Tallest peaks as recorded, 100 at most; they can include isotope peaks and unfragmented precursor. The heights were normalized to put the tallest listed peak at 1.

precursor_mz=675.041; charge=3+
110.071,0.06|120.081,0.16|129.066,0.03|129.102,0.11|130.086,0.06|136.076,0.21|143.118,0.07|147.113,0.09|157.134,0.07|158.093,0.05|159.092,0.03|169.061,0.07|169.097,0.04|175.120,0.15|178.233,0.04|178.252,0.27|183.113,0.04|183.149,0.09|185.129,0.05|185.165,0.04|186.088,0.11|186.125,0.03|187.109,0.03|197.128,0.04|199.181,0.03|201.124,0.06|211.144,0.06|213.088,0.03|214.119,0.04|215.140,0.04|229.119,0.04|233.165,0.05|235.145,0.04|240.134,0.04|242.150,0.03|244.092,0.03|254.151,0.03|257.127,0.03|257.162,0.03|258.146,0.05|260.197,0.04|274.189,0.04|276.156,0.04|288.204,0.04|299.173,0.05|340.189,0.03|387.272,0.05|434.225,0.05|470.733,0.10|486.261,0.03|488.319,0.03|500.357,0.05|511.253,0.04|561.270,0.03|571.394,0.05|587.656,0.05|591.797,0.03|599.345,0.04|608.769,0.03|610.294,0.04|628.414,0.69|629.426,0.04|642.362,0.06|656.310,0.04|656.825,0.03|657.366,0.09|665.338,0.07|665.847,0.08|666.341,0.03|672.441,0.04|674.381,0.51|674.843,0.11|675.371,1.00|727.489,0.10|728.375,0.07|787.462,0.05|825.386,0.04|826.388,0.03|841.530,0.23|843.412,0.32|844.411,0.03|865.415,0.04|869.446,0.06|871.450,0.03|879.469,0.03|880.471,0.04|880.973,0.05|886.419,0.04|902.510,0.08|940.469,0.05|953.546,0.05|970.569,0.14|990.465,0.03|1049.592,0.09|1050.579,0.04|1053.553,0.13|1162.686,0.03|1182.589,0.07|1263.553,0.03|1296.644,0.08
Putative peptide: KEVELEDPLENVGALLVR
Est. probability: 99%
Modifications: none
Calculated monoisotopic mass: 2022.0997 Da
Cleavage: one end was not made by the enzyme
Residues the ladder does not order: K1-E2, V3-E4
Identified fragments: internal-GA = 129.07 | internal-AL-CO = 157.13 | y1-NH3 = 158.09 | y1 = 175.12 | internal-PL-CO = 183.15 | internal-AL = 185.13 | internal-NV-CO = 186.13 | internal-EV-CO = 201.12 | internal-PL = 211.14 | internal-DP = 213.09 | internal-NV = 214.12 | internal-EV = 229.12 | b2-H2O = 240.13 | internal-GAL = 242.15 | internal-EN = 244.09 | y2-NH3 = 257.16 | b2 = 258.15 | y2 = 274.19 | b3-NH3 = 340.19 | y3 = 387.27 | b8²⁺ = 470.73 | b4 = 486.26 | y4 = 500.36 | y5 = 571.39 | b10²⁺ = 591.80 | b5 = 599.35 | y6 = 628.41 | y7 = 727.49 | b6 = 728.38 | b7-H2O = 825.39 | b7-H2O isotope = 826.39 | y8 = 841.53 | b7 = 843.41 | b7 isotope = 844.41 | b8 = 940.47 | y9-NH3 = 953.55 | y9 = 970.57 | b9 = 1053.55 | y11-H2O = 1162.69 | b10 = 1182.59 | b11 = 1296.64

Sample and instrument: In terms of species, the sample is from Moorella thermoacetica ATCC 39073. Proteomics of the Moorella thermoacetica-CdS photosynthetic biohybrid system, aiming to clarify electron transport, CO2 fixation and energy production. Experimental condition: strain: ATCC 39073. Protease used: trypsin. Fragmentation: HCD; instrument: Orbitrap Fusion Lumos.